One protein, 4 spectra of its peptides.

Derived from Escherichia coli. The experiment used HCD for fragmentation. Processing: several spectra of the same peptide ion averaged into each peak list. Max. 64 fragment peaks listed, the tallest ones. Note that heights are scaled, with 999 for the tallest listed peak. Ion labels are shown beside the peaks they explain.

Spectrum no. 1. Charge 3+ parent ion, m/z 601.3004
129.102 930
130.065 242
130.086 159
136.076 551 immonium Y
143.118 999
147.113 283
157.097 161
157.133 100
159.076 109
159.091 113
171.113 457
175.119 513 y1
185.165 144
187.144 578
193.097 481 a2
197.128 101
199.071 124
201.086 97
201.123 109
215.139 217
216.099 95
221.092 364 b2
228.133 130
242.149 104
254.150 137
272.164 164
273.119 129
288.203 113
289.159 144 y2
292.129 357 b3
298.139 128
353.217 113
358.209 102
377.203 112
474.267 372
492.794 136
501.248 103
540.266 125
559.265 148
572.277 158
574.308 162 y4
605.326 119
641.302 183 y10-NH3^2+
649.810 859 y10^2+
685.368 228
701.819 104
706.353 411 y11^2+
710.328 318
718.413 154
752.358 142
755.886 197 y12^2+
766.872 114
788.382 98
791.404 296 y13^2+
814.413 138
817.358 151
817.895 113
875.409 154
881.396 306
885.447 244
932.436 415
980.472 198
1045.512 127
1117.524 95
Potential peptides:
* GYAVLPYATEYRENR, high

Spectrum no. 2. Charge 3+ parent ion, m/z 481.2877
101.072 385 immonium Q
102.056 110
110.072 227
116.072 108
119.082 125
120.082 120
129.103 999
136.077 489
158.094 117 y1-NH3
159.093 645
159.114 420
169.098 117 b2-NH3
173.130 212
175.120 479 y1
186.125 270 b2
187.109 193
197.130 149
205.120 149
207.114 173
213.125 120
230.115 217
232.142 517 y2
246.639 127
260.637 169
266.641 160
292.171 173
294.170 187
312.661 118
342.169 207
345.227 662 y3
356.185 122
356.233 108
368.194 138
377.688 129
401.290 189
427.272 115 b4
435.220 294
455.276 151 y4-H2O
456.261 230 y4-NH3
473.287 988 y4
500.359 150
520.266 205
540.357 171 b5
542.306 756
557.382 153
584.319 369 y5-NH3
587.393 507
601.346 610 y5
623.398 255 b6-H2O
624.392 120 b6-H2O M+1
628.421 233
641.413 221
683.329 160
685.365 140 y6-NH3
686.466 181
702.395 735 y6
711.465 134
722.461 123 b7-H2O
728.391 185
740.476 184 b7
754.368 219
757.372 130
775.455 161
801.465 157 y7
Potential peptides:
* GKLQLTVTQQLGR, high

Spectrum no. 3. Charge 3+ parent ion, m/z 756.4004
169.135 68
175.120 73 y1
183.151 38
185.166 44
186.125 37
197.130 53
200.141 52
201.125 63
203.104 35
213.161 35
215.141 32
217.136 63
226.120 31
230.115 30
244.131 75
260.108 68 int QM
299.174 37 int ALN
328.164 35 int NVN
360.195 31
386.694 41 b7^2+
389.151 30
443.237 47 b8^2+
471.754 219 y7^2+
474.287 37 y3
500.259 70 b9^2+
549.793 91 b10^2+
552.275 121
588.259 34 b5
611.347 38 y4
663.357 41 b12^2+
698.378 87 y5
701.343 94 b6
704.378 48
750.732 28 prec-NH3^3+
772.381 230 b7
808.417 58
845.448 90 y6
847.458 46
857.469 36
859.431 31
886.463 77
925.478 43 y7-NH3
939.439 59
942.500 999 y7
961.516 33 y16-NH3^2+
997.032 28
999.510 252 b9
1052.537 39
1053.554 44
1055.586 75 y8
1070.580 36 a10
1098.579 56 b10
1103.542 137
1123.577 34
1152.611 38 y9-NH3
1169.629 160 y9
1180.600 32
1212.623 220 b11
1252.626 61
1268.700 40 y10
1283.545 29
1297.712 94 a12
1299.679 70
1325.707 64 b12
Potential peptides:
* GRDQMLALNVNIPFSHWLR, high

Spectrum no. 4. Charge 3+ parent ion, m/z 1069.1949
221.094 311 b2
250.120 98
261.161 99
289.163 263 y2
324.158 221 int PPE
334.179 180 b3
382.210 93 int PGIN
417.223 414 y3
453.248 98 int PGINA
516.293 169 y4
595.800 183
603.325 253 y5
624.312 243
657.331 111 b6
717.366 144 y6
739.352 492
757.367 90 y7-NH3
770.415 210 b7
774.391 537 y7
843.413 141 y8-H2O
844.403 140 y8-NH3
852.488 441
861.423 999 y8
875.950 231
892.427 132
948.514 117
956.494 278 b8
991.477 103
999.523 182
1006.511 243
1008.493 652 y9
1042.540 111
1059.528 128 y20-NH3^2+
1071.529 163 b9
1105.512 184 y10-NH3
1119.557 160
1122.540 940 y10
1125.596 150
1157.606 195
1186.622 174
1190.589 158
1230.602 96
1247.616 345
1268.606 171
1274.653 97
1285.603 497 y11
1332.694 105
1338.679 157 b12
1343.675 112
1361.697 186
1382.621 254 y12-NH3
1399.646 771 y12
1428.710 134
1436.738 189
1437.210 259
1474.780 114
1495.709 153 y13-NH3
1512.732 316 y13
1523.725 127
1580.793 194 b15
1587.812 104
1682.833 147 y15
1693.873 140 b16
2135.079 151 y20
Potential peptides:
* GYIPPELWDPGINAGLLNYNFSGNSVQNR, high

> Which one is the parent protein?
Outer membrane usher protein FimD (fimD, P30130).

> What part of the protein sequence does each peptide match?
GYIPPELWDPGINAGLLNYNFSGNSVQNR (171-199), GKLQLTVTQQLGR (527-539), GRDQMLALNVNIPFSHWLR (589-607), GYAVLPYATEYRENR (743-757).

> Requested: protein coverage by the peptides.
They account for 76 of the protein's 878 residues (9%).